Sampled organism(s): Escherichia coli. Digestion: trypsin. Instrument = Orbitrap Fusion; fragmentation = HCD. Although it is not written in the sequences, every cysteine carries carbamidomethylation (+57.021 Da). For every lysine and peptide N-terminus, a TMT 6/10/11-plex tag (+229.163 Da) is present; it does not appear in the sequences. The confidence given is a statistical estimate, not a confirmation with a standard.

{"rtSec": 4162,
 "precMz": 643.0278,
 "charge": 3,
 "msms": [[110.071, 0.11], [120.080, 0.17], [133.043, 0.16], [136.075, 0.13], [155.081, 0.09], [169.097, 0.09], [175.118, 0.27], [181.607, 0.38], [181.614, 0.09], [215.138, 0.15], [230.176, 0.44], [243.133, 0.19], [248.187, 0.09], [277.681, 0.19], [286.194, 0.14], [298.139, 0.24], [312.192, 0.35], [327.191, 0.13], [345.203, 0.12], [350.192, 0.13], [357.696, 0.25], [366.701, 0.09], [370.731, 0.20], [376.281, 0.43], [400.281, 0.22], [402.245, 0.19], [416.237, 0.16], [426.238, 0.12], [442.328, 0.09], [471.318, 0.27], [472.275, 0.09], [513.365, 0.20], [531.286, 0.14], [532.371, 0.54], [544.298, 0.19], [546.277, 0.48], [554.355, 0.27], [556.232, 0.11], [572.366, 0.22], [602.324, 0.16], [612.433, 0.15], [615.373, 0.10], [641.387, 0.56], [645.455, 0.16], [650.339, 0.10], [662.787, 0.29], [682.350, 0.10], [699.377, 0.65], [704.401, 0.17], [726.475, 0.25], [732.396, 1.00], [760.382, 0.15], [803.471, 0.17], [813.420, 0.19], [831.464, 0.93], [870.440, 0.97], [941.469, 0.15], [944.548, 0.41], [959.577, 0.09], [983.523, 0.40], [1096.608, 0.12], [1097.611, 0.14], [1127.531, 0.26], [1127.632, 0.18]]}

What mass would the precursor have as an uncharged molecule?
1926.062 Da, the result of (m/z minus 1.00728) times 3.

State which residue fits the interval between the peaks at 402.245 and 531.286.
A gap of 129.041 fits glutamate (E), residue mass 129.043.

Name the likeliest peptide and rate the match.
1. GIATCVLLGNPAEINR (0.99)

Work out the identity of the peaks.
Imm-C(cam) (133.043), int. PA (169.097), y1+ (175.118), int. EI-CO (215.138), int. EI (243.133), int. PAE (298.139), y6++ (350.192), y3+ (402.245), y4+ (531.286), y5+ (602.324), y6-NH3+ (682.350), y6+ (699.377), b5+ (732.396), y7+ (813.420), b6+ (831.464), y8+ (870.440), b7+ (944.548), y9+ (983.523), y10+ (1096.608), y10+ M+1 (1097.611)

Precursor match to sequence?
By calculation the m/z is 643.0259, which means an error of +2.9 ppm.

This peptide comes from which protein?
Phosphate acetyltransferase (pta, P0A9M8), residues 428 to 443.